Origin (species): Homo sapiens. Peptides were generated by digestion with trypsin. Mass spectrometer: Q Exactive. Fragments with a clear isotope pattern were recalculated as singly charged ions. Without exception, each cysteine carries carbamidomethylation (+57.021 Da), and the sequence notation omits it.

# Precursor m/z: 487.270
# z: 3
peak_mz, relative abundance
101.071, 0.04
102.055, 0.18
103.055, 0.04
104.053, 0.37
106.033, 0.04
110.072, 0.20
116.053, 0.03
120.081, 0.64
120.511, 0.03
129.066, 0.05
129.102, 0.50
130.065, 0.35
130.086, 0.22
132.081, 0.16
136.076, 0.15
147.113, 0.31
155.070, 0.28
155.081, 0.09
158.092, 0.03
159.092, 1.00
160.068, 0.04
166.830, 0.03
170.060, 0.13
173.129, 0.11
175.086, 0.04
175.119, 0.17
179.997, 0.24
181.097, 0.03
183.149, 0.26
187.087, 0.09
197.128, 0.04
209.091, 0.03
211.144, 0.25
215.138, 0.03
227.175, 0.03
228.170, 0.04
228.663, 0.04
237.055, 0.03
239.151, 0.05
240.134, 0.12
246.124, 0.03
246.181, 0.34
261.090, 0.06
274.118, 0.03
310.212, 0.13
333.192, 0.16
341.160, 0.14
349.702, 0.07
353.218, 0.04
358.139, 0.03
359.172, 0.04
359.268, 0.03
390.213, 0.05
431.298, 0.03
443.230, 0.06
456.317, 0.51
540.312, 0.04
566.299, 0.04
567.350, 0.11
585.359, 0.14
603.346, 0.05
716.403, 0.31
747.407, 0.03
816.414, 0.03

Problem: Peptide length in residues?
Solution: A total of 12 residues.

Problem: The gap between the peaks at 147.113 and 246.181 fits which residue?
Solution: The peaks are 99.068 apart, matching valine (V) with residue mass 99.068.

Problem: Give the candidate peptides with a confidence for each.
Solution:
1) QKITSWMEPIVK | 99%

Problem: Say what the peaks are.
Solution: a1 101.07, immonium E 102.06, immonium M 104.05, b2-18^2 120.08, y1-18 129.10, y1-17 130.09, y1 147.11, immonium W 159.09, PI-28 internal 183.15, IT-18 internal 197.13, PI internal 211.14, IT internal 215.14, y2-18 228.17, y4^2 228.66, b2-18 239.15, b2-17 240.13, SW-28 internal 246.12, y2 246.18, ME internal 261.09, SW internal 274.12, PIV internal 310.21, y6-18^2 349.70, b3-17 353.22, y3 359.27, y7-17^2 443.23, y4 456.32, b5-18 540.31, y5-18 567.35, y5 585.36, y6 716.40

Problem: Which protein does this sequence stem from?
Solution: Phosphatidylethanolamine-binding protein 4 (PEBP4, Q96S96), residues 69 to 80.

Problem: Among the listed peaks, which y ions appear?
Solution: y1, y2, y3, y4, y5 and y6.

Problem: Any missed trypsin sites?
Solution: 1, namely after K2.